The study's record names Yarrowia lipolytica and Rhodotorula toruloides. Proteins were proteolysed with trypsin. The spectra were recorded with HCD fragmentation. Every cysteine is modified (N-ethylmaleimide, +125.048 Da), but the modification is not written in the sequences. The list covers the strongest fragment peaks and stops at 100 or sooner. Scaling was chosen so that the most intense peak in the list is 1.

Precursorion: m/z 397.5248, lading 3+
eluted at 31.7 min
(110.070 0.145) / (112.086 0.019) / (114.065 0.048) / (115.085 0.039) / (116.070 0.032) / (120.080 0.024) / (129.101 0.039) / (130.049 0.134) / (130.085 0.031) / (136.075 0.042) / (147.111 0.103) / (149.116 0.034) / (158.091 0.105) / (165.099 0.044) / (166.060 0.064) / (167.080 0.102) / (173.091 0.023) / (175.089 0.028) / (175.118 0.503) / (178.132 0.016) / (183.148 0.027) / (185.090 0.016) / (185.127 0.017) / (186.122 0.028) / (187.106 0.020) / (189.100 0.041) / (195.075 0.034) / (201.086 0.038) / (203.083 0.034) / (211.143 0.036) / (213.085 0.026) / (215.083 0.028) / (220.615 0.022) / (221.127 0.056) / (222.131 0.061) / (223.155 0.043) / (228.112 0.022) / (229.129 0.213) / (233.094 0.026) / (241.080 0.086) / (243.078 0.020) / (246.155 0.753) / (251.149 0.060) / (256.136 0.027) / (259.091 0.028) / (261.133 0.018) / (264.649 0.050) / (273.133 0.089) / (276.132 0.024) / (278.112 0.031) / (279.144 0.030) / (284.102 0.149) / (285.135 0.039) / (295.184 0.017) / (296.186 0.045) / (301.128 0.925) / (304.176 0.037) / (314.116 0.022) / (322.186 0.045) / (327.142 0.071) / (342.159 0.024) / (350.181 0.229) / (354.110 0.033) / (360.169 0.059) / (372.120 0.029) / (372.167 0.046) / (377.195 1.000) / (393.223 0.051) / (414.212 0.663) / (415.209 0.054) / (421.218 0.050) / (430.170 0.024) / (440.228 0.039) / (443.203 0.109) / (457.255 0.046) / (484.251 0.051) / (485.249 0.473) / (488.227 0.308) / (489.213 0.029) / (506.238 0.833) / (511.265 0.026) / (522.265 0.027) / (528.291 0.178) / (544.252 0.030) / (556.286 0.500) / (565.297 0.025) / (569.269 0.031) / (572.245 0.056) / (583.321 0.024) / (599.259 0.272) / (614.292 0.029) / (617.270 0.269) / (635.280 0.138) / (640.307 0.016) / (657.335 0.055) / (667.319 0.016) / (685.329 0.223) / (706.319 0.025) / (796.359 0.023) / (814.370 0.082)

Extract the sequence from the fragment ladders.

The neutral mass of the precursor (m/z 397.5248, 3+) is 1189.553 Da.

Reading from the C-terminal end, the y series starts at water plus a proton (19.018):
y1 175.118: +156.100 = R
y2 246.155: +71.037 = A
y3 377.195: +131.040 = M
y4 506.238: +129.043 = E
y5 635.280: +129.042 = E
y6 706.319: +71.039 = A
Last y ion to MH+: 484.24 = a gap, left open

b ladder from the N-terminus, baseline proton = 1.007:
b2 301.128: +300.121 = tentatively H + Y, or N + W, order unknown
b3 414.212: +113.084 = L/I
b4 485.249: +71.037 = A
b5 556.286: +71.037 = A
b6 685.329: +129.043 = E
b7 814.370: +129.041 = E
Between the last b ion and the whole peptide (MH+ - H2O): 358.18 = a gap, left open

Sequence with mass gaps: {300.121}LAAEEMAR. I and L are not distinguished.

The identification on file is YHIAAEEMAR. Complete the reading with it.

300.121 Da is YH, whose residues add up to 300.122.
Peptide mass: 1189.555 Da (calculated).

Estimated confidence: confident
Assignments:
  110.070 imm. H
  112.086 imm. R-NH3
  136.075 imm. Y
  158.091 y1-NH3
  173.091 internal AE-CO
  175.089 internal MA-CO
  175.118 y1
  185.127 internal IA
  189.100 y3(2+)
  201.086 internal AE
  203.083 internal MA
  223.155 internal HI-CO
  229.129 y2-NH3
  241.080 internal EE-H2O
  246.155 y2
  251.149 internal HI
  259.091 internal EE
  273.133 a2
  301.128 b2
  322.186 internal HIA
  360.169 y3-NH3
  377.195 y3
  393.223 internal HIAA
  414.212 b3
  457.255 a4
  485.249 b4
  488.227 y4-H2O
  489.213 y4-NH3
  506.238 y4
  528.291 a5
  556.286 b5
  617.270 y5-H2O
  635.280 y5
  657.335 a6
  667.319 b6-H2O
  685.329 b6
  706.319 y6
  796.359 b7-H2O
  814.370 b7